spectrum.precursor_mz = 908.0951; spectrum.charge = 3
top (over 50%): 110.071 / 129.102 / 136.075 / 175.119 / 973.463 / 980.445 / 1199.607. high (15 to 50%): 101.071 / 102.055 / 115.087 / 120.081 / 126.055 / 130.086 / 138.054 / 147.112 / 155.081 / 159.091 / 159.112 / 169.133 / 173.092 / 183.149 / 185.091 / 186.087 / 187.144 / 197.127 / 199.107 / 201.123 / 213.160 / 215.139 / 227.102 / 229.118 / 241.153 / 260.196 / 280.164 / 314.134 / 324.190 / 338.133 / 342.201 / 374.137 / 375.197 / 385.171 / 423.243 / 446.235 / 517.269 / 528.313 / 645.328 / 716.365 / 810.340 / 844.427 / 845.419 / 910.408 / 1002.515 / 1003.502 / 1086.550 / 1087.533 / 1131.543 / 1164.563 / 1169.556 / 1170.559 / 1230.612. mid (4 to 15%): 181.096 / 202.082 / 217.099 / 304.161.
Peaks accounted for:
imm. Q	101.071
imm. E	102.055
imm. H	110.071
y1	175.119
a2	217.099
y2	304.161
int(PSE)	314.134
b3	374.137
y3	375.197
int(APSE)	385.171
y4	446.235
y5	517.269
y6	645.328
y7	716.365
b7	810.340
y8	844.427
y9	973.463
b9	980.445
y10	1086.550
Interpretation: (ac)-MAEIGEHVAPSEAANSLEQAQAAAER [favoured]
Observed mass: 2721.263 Da

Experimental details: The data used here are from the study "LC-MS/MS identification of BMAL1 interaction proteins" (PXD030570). Material from Homo sapiens was analysed. The peptides come from proteins digested with trypsin. Spectra were recorded on Q Exactive using HCD fragmentation.